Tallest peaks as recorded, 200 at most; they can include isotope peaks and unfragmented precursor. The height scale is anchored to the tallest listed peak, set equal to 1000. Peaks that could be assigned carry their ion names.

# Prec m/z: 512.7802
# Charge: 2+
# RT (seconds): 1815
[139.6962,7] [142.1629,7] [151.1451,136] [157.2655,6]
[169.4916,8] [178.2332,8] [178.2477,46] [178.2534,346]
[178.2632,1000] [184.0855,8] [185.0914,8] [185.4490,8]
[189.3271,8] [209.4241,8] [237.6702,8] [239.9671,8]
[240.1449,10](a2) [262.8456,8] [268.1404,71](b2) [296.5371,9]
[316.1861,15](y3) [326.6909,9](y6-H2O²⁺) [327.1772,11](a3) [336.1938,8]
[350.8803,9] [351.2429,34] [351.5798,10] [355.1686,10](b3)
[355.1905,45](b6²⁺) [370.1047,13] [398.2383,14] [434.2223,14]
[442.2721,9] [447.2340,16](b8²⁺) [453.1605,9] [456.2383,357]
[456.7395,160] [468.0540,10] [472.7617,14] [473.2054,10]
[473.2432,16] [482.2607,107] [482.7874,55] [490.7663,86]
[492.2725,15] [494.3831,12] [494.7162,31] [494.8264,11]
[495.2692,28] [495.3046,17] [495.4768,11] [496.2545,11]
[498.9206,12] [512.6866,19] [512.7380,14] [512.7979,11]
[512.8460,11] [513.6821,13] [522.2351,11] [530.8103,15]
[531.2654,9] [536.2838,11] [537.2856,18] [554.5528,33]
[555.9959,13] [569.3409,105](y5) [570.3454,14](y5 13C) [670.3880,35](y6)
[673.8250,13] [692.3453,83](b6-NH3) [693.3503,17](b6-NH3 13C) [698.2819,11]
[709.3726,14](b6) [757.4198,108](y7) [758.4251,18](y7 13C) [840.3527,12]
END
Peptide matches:
* [Gln->pyro-Glu]-QRSTPRPSL (99%)
PTMs: cyclisation to pyroglutamate on the N-terminus
Calculated mass: 1023.5461 Da
Precursor error: -0.3 ppm
Intensity explained: 17%
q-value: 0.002
Protein: Mastermind-like protein 2 (MAML2, Q8IZL2)
Residues: 349-357
Precursor neutral mass: 1023.546 Da
Stretches of unproven order: Q1-R2, P5-R6, P7-S8

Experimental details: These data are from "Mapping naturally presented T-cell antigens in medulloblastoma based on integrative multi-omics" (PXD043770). Derived from Homo sapiens. Conditions of this sample: material: brain tumor tissue; clinical group: medulloblastoma; extract: HLA class I immunoprecipitation (W6/32). Enzyme: none (no digestion step). For these measurements the instrument was Orbitrap Fusion Lumos and fragmentation was done by CID.